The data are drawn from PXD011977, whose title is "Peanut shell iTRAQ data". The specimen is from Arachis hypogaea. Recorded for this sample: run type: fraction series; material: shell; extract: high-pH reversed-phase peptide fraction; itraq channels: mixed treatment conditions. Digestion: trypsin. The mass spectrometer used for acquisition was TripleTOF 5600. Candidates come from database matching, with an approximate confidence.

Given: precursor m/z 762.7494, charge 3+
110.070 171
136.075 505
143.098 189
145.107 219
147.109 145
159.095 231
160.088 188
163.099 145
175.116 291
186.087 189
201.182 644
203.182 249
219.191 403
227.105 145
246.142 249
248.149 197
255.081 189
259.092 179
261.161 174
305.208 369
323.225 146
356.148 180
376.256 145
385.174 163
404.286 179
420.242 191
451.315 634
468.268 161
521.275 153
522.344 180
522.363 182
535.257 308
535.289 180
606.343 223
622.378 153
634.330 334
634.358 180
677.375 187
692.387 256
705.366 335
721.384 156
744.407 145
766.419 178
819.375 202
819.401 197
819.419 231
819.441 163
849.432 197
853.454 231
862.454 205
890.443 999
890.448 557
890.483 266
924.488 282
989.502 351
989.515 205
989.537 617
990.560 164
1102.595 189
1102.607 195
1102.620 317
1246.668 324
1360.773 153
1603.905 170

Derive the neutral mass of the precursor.
Mass (neutral) 2285.226 Da, computed as (m/z − 1.00728) × 3.

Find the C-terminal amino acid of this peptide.
Lysine, written K.

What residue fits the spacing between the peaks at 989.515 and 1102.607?
A difference of 113.092 is observed; it matches leucine or isoleucine (L/I), residue mass 113.084.

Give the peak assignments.
y1 at 451.315; y2 at 522.344; y4 at 766.419; y5 at 853.454; y6 at 924.488; b1 at 420.242; b2 at 535.257; b3 at 634.330; b4 at 705.366; b5 at 819.419; b6 at 890.448; b7 at 989.515; b8 at 1102.607; y3-NH3 at 634.358; a3 at 606.343; a4 at 677.375; a6 at 862.454; tag ion at 305.208

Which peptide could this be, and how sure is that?
#1 [+304.2054]-DDVANAVLFLASDEAK[+304.2054] - 0.99

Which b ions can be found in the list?
b1, b2, b3, b4, b5, b6, b7 and b8.